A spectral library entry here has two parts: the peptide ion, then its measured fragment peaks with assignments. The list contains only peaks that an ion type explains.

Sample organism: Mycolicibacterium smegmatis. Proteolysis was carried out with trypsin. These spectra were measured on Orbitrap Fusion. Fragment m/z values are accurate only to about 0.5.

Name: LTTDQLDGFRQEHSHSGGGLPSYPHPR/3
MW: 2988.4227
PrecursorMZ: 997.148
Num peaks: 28
175.1 8 y1
187.2 23 a2
197.1 9 b2-H2O
215.2 10 b2
272.2 21 y2
298.1 8 b3-H2O
431.2 9 b4
506.4 23 y4
672.4 12 b6
681.3 29 y13^2
756.2 7 y6
771.3 9 b13^2
793.6 14 y15^2
853.7 100 y7
854.5 56 y7 isotope
918.2 16 b16-H2O^2
926.8 14 b16^2
959.9 21 y26^3
1012.8 22 b19^2
1069.0 9 b20^2
1102.3 60 y20^2
1137.6 34 y11
1138.6 18 y11 isotope
1159.8 24 y21^2
1206.5 7 y12-H2O
1216.5 10 y22^2
1224.6 41 y12
1225.7 31 y12 isotope
Reliability: 99%

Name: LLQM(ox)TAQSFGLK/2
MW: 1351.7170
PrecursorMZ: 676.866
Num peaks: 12
129.1 100 y1-H2O
147.2 43 y1
199.2 49 a2
209.1 29 b2-H2O
227.2 41 b2
317.1 49 y3
355.2 24 b3
485.3 31 b4-NH3
551.2 39 y5
750.5 52 y7
851.4 27 y8
998.5 25 y9
Reliability: 99%

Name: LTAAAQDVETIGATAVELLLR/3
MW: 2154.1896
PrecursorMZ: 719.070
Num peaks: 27
157.1 23 y1-H2O
175.2 51 y1
187.2 57 a2
201.2 39 y3^2
215.2 36 b2
268.1 28 b3-H2O
286.1 27 b3
288.3 50 y2
514.4 51 y4
515.4 19 y4 isotope
538.3 20 b6-H2O
548.4 30 b11-H2O^2
643.4 87 y5
644.6 31 y5 isotope
671.4 23 b7
813.5 71 y7
814.4 27 y7 isotope
882.3 19 b9-NH3
914.6 74 y8
915.5 37 y8 isotope
982.2 18 b20-H2O^2
1000.5 31 b10
1021.6 20 y20^2
1025.6 22 y10-NH3
1042.6 100 y10
1043.5 50 y10 isotope
1238.8 22 y12-H2O
Reliability: 99%